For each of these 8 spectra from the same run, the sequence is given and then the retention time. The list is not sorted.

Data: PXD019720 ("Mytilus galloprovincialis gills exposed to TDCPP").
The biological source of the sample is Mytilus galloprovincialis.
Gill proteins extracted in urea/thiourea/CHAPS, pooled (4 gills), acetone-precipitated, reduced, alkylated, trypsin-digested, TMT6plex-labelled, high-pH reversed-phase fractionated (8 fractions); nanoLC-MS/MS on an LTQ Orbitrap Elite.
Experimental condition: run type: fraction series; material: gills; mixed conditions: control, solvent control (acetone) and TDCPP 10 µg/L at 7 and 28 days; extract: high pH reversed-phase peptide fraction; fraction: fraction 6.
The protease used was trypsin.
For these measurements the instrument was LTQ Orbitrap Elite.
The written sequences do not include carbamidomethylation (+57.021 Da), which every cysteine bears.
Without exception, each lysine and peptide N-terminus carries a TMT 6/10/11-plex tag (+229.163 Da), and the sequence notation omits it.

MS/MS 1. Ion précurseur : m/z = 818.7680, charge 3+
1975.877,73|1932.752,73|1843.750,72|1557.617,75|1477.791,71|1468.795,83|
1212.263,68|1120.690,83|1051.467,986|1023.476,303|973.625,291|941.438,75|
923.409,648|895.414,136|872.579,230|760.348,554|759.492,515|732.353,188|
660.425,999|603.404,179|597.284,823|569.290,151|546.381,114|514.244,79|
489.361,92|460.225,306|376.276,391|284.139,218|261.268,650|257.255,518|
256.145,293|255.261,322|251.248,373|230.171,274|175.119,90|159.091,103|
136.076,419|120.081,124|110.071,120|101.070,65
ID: DDHYYQPWFTLVGGGIK
Confidence: 0.99
Ions assigned:
mz,ion
376.276,y1
489.361,y2
546.381,y3
603.404,y4
660.425,y5
759.492,y6
872.579,y7
973.625,y8
1120.690,y9
460.225,b2
597.284,b3
760.348,b4
923.409,b5
1051.467,b6
569.290,a3
732.353,a4
895.414,a5
1023.476,a6
256.145,int PW-CO
284.139,int PW
101.070,imm(Q)
110.071,imm(H)
120.081,imm(F)
136.076,imm(Y)
159.091,imm(W)
230.171,tag ion
Eluted at 186.0 min

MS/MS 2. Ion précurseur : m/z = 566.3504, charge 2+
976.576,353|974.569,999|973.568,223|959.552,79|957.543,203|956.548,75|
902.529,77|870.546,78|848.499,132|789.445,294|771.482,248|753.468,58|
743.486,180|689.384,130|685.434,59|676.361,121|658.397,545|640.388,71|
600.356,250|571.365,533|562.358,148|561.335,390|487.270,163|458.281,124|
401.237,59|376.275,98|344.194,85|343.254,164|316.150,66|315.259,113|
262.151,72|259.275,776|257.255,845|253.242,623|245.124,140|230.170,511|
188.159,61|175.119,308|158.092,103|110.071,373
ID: LLDSIVSR
Confidence: 0.99
Ions assigned:
mz,ion
175.119,y1
262.151,y2
561.335,y5
676.361,y6
789.445,y7
343.254,b1
571.365,b3
658.397,b4
771.482,b5
870.546,b6
158.092,y1-NH3
245.124,y2-NH3
344.194,y3-NH3
640.388,b4-H2O
753.468,b5-H2O
315.259,a1
743.486,a5
316.150,int LDS
230.170,tag ion
Eluted at 132.9 min

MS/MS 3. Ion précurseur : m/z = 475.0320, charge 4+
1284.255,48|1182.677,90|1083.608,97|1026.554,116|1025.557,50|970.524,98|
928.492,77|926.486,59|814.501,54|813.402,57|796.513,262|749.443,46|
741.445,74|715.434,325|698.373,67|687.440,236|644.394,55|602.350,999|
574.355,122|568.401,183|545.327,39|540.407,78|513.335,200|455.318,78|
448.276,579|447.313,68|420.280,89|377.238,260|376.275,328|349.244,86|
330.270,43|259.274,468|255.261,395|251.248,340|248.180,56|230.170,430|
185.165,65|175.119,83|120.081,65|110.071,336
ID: FAPGIVIDGHEKR
Confidence: 0.99
Ions assigned:
mz,ion
175.119,y1
970.524,y6
1083.608,y7
1182.677,y8
377.238,b1
448.276,b2
545.327,b3
602.350,b4
715.434,b5
814.501,b6
644.394,y3-NH3
349.244,a1
420.280,a2
574.355,a4
687.440,a5
110.071,imm(H)
120.081,imm(F)
230.170,tag ion
Eluted at 97.5 min

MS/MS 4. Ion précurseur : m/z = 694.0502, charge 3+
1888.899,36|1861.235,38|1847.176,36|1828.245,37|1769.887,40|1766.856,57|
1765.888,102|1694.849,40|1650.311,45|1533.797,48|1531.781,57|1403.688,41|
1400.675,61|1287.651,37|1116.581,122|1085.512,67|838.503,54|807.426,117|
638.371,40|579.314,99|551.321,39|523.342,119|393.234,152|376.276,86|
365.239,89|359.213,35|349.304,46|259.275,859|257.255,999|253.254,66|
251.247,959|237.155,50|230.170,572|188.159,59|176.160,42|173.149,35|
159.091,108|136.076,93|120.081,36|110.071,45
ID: YWIDYDKDFK
Confidence: 0.99
Ions assigned:
mz,ion
376.276,y1
523.342,y2
638.371,y3
393.234,b1
579.314,b2
807.426,b4
1085.512,b6
365.239,a1
551.321,a2
120.081,imm(F)
136.076,imm(Y)
159.091,imm(W)
230.170,tag ion
Eluted at 147.6 min

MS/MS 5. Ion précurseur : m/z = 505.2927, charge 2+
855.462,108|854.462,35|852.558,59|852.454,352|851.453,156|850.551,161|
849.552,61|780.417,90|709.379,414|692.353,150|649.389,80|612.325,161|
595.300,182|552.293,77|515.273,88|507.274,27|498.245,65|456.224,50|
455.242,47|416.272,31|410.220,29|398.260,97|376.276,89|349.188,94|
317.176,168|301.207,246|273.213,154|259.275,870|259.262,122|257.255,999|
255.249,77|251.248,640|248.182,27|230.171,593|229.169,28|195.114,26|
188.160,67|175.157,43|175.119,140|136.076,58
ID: APPPGWR
Confidence: 0.99
Ions assigned:
mz,ion
175.119,y1
515.273,y4
612.325,y5
709.379,y6
301.207,b1
398.260,b2
649.389,b5
498.245,y4-NH3
595.300,y5-NH3
692.353,y6-NH3
273.213,a1
349.188,int PPPG
230.171,tag ion
Eluted at 69.2 min

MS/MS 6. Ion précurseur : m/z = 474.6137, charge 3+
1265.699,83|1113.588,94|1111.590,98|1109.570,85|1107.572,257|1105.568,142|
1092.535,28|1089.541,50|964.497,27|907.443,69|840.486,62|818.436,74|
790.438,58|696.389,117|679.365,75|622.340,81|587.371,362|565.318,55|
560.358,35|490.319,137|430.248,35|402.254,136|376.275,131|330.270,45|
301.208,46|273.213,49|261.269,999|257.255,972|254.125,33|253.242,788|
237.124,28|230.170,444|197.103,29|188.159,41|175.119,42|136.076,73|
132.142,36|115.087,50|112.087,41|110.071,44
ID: ATYGGRPNK
Confidence: 0.99
Ions assigned:
mz,ion
376.275,y1
490.319,y2
587.371,y3
301.208,b1
402.254,b2
565.318,b3
622.340,b4
679.365,b5
840.486,y6-NH3
818.436,b6-NH3
273.213,a1
112.087,imm(R-NH3)
136.076,imm(Y)
230.170,tag ion
Eluted at 36.8 min

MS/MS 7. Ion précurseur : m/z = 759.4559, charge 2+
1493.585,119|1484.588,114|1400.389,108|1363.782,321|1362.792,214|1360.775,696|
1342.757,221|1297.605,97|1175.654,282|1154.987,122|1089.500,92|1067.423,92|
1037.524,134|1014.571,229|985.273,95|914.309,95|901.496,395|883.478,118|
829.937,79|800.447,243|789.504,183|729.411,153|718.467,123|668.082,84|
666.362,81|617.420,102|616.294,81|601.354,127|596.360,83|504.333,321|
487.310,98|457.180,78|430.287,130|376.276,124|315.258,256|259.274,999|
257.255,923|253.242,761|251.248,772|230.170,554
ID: ISGNQATIQK
Confidence: 0.99
Ions assigned:
mz,ion
376.276,y1
504.333,y2
617.420,y3
718.467,y4
789.504,y5
1175.654,y9
430.287,b2
487.310,b3
601.354,b4
729.411,b5
800.447,b6
901.496,b7
1014.571,b8
883.478,b7-H2O
315.258,a1
230.170,tag ion
Eluted at 81.6 min

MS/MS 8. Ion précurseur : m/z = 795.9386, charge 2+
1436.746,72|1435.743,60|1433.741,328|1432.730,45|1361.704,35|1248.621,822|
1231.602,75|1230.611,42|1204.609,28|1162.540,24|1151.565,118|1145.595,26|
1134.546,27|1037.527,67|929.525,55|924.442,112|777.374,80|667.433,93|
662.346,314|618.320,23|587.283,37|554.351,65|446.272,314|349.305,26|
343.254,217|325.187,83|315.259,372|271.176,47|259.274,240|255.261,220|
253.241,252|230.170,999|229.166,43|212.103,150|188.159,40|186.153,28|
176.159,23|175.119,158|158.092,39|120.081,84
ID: IPNIFDTDSALR
Confidence: 0.99
Ions assigned:
mz,ion
175.119,y1
446.272,y4
662.346,y6
777.374,y7
924.442,y8
1037.527,y9
1151.565,y10
1248.621,y11
343.254,b1
554.351,b3
667.433,b4
929.525,b6
1145.595,b8
158.092,y1-NH3
271.176,y2-NH3
1134.546,y10-NH3
1230.611,y11-H2O
1231.602,y11-NH3
315.259,a1
212.103,int PN
325.187,int PNI
587.283,int PNIFD
120.081,imm(F)
230.170,tag ion
Eluted at 172.4 min